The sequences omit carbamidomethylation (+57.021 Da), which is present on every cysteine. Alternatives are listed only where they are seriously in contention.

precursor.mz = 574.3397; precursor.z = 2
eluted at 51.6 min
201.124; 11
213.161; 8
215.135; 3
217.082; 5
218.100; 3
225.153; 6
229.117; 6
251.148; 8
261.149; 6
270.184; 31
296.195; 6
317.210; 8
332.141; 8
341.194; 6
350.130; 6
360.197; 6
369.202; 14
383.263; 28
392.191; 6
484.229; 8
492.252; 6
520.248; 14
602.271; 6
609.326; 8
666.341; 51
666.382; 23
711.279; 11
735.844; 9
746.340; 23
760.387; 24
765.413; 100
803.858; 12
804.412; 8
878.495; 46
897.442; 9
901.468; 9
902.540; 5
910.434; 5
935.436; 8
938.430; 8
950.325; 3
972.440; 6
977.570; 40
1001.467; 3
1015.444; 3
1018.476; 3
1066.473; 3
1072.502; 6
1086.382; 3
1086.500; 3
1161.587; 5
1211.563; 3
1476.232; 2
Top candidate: AVVLVGYEAVK, almost certain
PTMs: none
Calculated mass: 1146.6649 Da
Precursor error: -0.0 ppm
Explained intensity: 48%
Backbone bonds with an ion: 5 of 10
Residues whose order the peaks leave open: A1-V2, Y7-K11
Marked peaks: [(213.161, "internal-VL"), (270.184, "b3"), (383.263, "b4"), (609.326, "y5"), (666.341, "y6"), (765.413, "y7"), (878.495, "y8"), (977.570, "y9")]

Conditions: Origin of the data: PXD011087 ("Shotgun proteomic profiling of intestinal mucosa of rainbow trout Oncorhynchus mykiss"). Sample from Oncorhynchus mykiss. Sample details: material: posterior intestinal mucosa; treatment: Yersinia ruckeri biotype 1 (CSF007-82) bath exposure; time: 3 days post exposure; extract: FASP tryptic digest. Protease used: trypsin. MS used: TripleTOF 5600.